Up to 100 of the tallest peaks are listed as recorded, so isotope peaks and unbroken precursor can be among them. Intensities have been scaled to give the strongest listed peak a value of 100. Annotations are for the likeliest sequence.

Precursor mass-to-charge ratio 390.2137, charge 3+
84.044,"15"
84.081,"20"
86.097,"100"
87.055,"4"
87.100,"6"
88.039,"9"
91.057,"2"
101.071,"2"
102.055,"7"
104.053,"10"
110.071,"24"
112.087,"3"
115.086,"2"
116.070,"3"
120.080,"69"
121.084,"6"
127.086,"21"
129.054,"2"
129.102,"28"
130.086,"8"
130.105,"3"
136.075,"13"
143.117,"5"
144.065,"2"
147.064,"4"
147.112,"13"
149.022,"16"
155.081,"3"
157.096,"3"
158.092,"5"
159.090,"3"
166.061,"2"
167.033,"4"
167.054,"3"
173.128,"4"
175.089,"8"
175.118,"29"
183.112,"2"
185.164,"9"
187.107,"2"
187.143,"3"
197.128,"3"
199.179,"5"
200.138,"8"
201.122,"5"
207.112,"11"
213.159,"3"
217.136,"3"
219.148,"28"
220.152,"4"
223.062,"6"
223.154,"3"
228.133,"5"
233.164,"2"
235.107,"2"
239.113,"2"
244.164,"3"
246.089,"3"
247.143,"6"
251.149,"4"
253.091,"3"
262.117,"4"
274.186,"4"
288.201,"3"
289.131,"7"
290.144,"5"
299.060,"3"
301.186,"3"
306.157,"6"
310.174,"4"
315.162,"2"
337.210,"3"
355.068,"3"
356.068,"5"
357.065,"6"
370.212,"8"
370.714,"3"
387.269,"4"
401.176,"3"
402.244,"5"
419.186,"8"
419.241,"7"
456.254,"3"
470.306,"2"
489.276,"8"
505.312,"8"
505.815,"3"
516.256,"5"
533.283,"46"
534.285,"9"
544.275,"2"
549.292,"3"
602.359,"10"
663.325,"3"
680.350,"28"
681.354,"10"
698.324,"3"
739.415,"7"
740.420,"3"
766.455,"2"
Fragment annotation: 175.118 [y1 +R]; 288.201 [y2 +L]; 402.244 [y3 +N]; 489.276 [y4 +S]; 602.359 [y5 +I]; 739.415 [y6 +H]; 370.212 [y6^2+]; 549.292 [y9^2+ +MNL]; 680.350 [b6]; 158.092 [y1-NH3]; 663.325 [b6-NH3]; 175.089 [a2]; 289.131 [a3]; 315.162 [int ISN]; 86.097 [immonium L/I]; 87.055 [immonium N]; 104.053 [immonium M]; 110.071 [immonium H]; 112.087 [immonium R-NH3]; 87.100 [immonium L/I isotope]; 370.714 [y6^2+ isotope]; 681.354 [b6 isotope]; 740.420 [y6 isotope]
Plausible peptides:
  AMNLHISNLR	firm
Modified residues: none
Molecular formula: C49H85N17O14S
Calculated mass: 1167.6183 Da
Explained intensity: 34%
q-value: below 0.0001
Source protein: Tyrosine-protein phosphatase non-receptor type 23 (PTPN23, A0A671VJB7)
Location: 520-529
Species: Sparus aurata
Precursor neutral mass: 1167.619 Da
Stretches of unproven order: M2-L4

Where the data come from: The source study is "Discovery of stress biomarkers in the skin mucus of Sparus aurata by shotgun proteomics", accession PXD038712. organism=Sparus aurata. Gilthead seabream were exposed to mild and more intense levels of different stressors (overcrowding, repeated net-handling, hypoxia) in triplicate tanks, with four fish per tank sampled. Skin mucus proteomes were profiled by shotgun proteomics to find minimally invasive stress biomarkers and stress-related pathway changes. Experimental condition: material: skin mucus; treatment: hypoxia. Digested with trypsin. The mass spectrometer was Q Exactive.